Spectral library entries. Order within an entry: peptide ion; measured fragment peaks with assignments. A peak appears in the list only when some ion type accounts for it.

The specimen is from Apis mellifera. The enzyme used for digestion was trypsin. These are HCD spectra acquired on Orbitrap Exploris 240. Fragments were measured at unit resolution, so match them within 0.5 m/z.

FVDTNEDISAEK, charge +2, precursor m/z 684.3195
```text
129.18 6.7% "y1-H2O";
147.17 10.0% "y1";
219.21 100.0% "a2";
247.23 18.2% "b2";
258.20 7.3% "y2-H2O";
276.23 7.4% "y2";
347.25 10.7% "y3";
362.26 8.3% "b3";
434.26 31.9% "y4";
547.40 14.8% "y5";
548.36 3.4% "y5 13C";
662.40 8.6% "y6";
791.46 6.5% "y7";
905.49 8.7% "y8";
1006.56 8.4% "y9";
1007.52 4.1% "y9 13C";
1103.61 4.0% "y10-H2O";
1121.65 25.0% "y10";
1122.61 13.3% "y10 13C"
```
Posterior probability: 99%

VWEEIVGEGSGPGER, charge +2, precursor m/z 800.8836
```text
159.18 24.8% "W immonium";
175.18 34.9% "y1";
258.22 50.9% "a2";
286.20 57.6% "b2";
415.20 29.0% "b3";
458.25 21.6% "y4";
516.32 21.5% "a4";
544.30 35.3% "b4";
659.39 33.3% "y7";
788.45 21.6% "y8";
845.47 100.0% "y9";
846.42 34.6% "y9 13C";
944.58 66.1% "y10";
945.54 26.1% "y10 13C";
1057.61 35.4% "y11";
1186.70 25.3% "y12";
1315.73 42.1% "y13"
```
Posterior probability: 99%

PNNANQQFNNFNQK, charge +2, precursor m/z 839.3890
```text
147.24 18.9% "y1";
184.21 26.7% "a2";
212.21 100.0% "b2";
257.22 26.9% "y2-H2O";
258.21 47.9% "y2-NH3";
275.27 19.2% "y2";
309.19 25.4% "b3-NH3";
326.20 76.8% "b3";
372.28 25.5% "y3-NH3";
380.24 20.6% "b4-NH3";
389.30 45.5% "y3";
397.29 41.2% "b4";
494.31 26.7% "b5-NH3";
511.34 20.6% "b5";
536.36 25.9% "y4";
622.34 16.6% "b6-NH3";
650.42 20.4% "y5";
764.38 18.3% "y6";
911.57 17.6% "y7"
```
Posterior probability: 99%

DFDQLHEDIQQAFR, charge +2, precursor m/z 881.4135
```text
175.21 44.4% "y1";
235.17 88.5% "a2";
263.19 86.8% "b2";
360.18 15.5% "b3-H2O";
378.15 45.7% "b3";
379.22 15.5% "b3 13C";
393.26 27.4% "y3";
506.32 39.2% "b4";
521.31 19.5% "y4";
572.25 15.6% "y9++";
649.42 25.6% "y5";
762.54 56.9% "y6";
763.45 29.9% "y6 13C";
877.56 55.6% "y7";
878.52 18.6% "y7 13C";
1006.59 89.2% "y8";
1007.55 40.3% "y8 13C";
1143.62 100.0% "y9";
1144.68 58.5% "y9 13C";
1256.71 21.4% "y10"
```
Posterior probability: 99%

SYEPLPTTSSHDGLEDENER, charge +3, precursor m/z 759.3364
```text
175.15 10.5% "y1";
223.15 100.0% "a2";
251.20 30.6% "b2";
380.23 4.7% "b3";
418.25 4.6% "y3";
547.39 14.1% "y4";
548.33 4.8% "y4 13C";
607.43 4.6% "y10++";
662.37 6.3% "y5";
744.86 4.7% "y13++";
791.40 8.2% "y6";
843.91 21.4% "y15++";
961.53 19.8% "y8";
962.53 10.8% "y8 13C";
1076.58 14.4% "y9";
1077.54 8.1% "y9 13C";
1213.59 7.9% "y10";
1214.56 4.4% "y10 13C";
1300.71 6.1% "y11";
1387.68 5.4% "y12"
```
Posterior probability: 99%

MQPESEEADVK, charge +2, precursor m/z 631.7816
```text
129.23 40.3% "y1-H2O";
147.22 46.5% "y1";
243.19 54.5% "b2-NH3";
246.25 46.8% "y2";
260.18 61.5% "b2";
361.27 26.6% "y3";
432.32 18.6% "y4";
502.32 16.4% "y9++";
561.30 14.7% "y5";
777.48 38.5% "y7";
906.53 16.7% "y8";
1003.61 100.0% "y9";
1004.56 58.7% "y9 13C"
```
Posterior probability: 99%